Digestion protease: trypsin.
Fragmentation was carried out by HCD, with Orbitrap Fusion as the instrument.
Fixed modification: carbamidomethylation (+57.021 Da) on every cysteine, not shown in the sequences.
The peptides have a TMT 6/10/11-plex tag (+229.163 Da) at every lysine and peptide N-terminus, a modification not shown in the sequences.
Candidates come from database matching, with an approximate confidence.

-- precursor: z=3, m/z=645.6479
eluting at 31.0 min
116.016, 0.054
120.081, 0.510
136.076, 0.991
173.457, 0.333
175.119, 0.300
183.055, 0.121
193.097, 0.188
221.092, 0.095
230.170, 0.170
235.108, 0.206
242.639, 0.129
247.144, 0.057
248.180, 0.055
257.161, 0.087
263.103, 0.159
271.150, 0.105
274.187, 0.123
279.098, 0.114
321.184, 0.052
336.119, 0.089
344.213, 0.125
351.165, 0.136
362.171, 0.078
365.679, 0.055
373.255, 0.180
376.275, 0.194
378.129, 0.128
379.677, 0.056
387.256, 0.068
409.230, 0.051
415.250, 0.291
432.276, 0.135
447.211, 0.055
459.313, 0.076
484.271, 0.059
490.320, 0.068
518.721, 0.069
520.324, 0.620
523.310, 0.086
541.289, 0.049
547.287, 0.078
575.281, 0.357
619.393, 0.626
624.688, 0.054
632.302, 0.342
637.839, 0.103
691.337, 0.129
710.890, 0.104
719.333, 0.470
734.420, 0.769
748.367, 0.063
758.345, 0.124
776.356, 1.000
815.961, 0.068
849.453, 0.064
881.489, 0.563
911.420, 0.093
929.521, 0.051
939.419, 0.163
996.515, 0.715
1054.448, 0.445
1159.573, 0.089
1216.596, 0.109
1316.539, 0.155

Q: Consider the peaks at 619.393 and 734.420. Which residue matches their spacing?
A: The gap is 115.027, which matches aspartate (D), residue mass 115.027.

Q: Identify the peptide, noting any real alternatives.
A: {"NACGSGYDFDVFVVR": 0.99}

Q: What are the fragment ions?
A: 120.081 -> F immonium; 136.076 -> Y immonium; 175.119 -> y1; 193.097 -> internal GY-CO; 221.092 -> internal GY; 230.170 -> tag ion; 235.108 -> internal DF-CO; 247.144 -> internal VF; 257.161 -> y2-NH3; 263.103 -> internal DF; 274.187 -> y2; 279.098 -> internal YD; 336.119 -> internal GYD; 344.213 -> b1; 362.171 -> internal FDV; 373.255 -> y3; 378.129 -> internal DFD; 387.256 -> a2; 415.250 -> b2; 520.324 -> y4; 547.287 -> a3; 575.281 -> b3; 619.393 -> y5; 632.302 -> b4; 691.337 -> a5; 719.333 -> b5; 734.420 -> y6; 758.345 -> b6-H2O; 776.356 -> b6; 881.489 -> y7; 911.420 -> a7; 939.419 -> b7; 996.515 -> y8; 1054.448 -> b8; 1159.573 -> y9; 1216.596 -> y10; 1316.539 -> b10